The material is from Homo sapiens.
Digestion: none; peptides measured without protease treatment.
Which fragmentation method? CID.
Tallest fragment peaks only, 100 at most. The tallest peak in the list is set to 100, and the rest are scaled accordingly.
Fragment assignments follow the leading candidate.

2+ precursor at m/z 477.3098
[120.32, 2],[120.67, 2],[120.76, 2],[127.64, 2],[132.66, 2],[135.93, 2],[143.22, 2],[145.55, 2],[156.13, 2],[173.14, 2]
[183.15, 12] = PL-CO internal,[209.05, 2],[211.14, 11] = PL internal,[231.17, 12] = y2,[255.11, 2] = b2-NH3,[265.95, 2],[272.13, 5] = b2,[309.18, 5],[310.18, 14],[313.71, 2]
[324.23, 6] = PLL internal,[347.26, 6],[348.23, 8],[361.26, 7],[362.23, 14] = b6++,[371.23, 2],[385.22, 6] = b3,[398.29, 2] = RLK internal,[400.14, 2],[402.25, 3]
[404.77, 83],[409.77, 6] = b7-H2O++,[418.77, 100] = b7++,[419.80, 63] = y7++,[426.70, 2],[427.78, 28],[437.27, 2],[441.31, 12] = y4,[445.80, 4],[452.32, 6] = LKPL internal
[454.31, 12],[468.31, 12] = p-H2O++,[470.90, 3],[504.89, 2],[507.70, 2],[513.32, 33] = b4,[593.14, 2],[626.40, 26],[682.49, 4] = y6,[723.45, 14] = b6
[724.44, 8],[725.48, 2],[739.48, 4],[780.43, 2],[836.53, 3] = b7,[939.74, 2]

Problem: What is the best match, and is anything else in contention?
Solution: DRLKPLLV
Confidence: firm